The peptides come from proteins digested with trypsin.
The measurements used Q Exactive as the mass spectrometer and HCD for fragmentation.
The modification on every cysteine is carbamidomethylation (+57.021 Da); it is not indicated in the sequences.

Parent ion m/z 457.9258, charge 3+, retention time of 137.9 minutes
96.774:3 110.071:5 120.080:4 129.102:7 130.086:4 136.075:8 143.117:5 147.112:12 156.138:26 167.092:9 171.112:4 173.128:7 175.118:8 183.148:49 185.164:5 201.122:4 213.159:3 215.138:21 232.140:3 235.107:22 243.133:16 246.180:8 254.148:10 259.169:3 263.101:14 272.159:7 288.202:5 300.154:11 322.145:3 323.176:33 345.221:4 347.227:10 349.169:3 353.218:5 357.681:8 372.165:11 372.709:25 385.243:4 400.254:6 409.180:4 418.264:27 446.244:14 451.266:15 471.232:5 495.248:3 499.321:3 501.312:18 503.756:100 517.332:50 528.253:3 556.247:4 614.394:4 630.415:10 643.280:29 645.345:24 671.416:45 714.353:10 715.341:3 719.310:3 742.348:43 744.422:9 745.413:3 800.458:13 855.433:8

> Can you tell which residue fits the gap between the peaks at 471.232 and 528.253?
Here the gap is 57.021, a match for glycine (G) with its residue mass of 57.021.

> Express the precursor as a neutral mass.
1370.756 Da, where the mass equals 3 times (m/z − 1.00728).

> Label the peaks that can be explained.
{"147.112": "y1", "246.180": "y2", "347.227": "y3", "418.264": "y4", "517.332": "y5", "259.169": "y5++", "630.415": "y6", "451.266": "y9++", "235.107": "b2", "372.165": "b3", "471.232": "b4", "528.253": "b5", "643.280": "b6", "322.145": "b6++", "742.348": "b7", "855.433": "b8", "129.102": "y1-H2O", "130.086": "y1-NH3", "400.254": "y4-H2O", "201.122": "y4-NH3++", "499.321": "y5-H2O", "714.353": "a7", "254.148": "internal VAT-H2O", "272.159": "internal VAT", "385.243": "internal IVAT", "409.180": "internal HVGD", "110.071": "immonium H", "136.075": "immonium Y"}

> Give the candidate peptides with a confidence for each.
YAHVGDVIVATVK
Assignment confidence: near certain, 99%

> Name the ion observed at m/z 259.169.
m/z 259.169: y5++, the last 5 residues (VATVK), charge 2+.